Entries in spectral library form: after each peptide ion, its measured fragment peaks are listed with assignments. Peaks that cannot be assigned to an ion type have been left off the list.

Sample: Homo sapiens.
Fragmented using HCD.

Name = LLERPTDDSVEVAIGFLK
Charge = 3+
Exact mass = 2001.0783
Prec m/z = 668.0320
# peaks
mz: 147.11, int: 20 [y1]
mz: 199.18, int: 84 [a2]
mz: 201.12, int: 16 [int VE-CO]
mz: 227.17, int: 100 [b2]
mz: 229.12, int: 18 [int VE]
mz: 243.13, int: 17 [int LE]
mz: 260.20, int: 26 [y2]
mz: 318.18, int: 14 [int IGF]
mz: 356.22, int: 71 [b3]
mz: 464.29, int: 52 [y4]
mz: 505.25, int: 20 [b9-H2O²⁺]
mz: 514.26, int: 19 [b9²⁺]
mz: 577.37, int: 42 [y5]
mz: 628.31, int: 12 [b11²⁺]
mz: 648.41, int: 68 [y6]
mz: 747.47, int: 66 [y7]
mz: 825.45, int: 13 [b7]
mz: 858.50, int: 14 [y8-H2O]
mz: 876.52, int: 71 [y8]
mz: 940.48, int: 40 [b8]
mz: 1009.49, int: 49 [b9-H2O]
mz: 1027.50, int: 88 [b9]
mz: 1098.57, int: 14 [a10]
mz: 1126.56, int: 25 [b10]
mz: 1255.61, int: 31 [b11]
Reliability: confident

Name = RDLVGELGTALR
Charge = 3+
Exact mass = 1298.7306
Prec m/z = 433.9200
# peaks
mz: 158.09, int: 2 [y1-NH3]
mz: 159.08, int: 5 [int GT]
mz: 175.12, int: 12 [y1]
mz: 187.07, int: 11 [int GE]
mz: 250.15, int: 8 [y5-H2O²⁺]
mz: 271.18, int: 3 [y2-NH3]
mz: 272.14, int: 10 [b2]
mz: 288.21, int: 7 [y2]
mz: 306.70, int: 7 [y6-H2O²⁺]
mz: 357.23, int: 3 [a3]
mz: 359.24, int: 16 [y3]
mz: 385.22, int: 24 [b3]
mz: 456.30, int: 10 [a4]
mz: 460.29, int: 18 [y4]
mz: 484.29, int: 26 [b4]
mz: 499.30, int: 28 [y5-H2O]
mz: 513.32, int: 3 [a5]
mz: 517.31, int: 85 [y5]
mz: 541.31, int: 37 [b5]
mz: 612.39, int: 12 [y6-H2O]
mz: 630.40, int: 18 [y6]
mz: 642.36, int: 23 [a6]
mz: 653.33, int: 3 [b6-NH3]
mz: 670.36, int: 100 [b6]
mz: 783.44, int: 3 [b7]
mz: 798.45, int: 5 [y8-H2O]
mz: 816.47, int: 4 [y8]
mz: 840.47, int: 3 [b8]
Reliability: confident

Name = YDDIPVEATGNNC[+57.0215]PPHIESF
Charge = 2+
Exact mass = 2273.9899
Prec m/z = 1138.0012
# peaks
mz: 169.13, int: 17 [int PV-CO]
mz: 197.13, int: 15 [int PV]
mz: 261.09, int: 7 [b2-H2O]
mz: 279.10, int: 12 [b2]
mz: 326.17, int: 21 [int DIP]
mz: 394.12, int: 100 [b3]
mz: 397.21, int: 12 [int PVEA]
mz: 479.21, int: 25 [a4]
mz: 507.21, int: 7 [b4]
mz: 632.30, int: 6 [y5]
mz: 826.41, int: 71 [y7]
mz: 875.90, int: 10 [y16-H2O²⁺]
mz: 876.39, int: 8 [y16-NH3²⁺]
mz: 884.90, int: 21 [y16²⁺]
mz: 986.43, int: 11 [y8]
mz: 1100.48, int: 7 [y9]
mz: 1271.54, int: 22 [y11]
mz: 1372.59, int: 23 [y12]
mz: 1443.62, int: 20 [y13]
mz: 1555.65, int: 7 [y14-NH3]
mz: 1572.68, int: 16 [y14]
mz: 1671.74, int: 6 [y15]
mz: 1768.80, int: 49 [y16]
Reliability: confident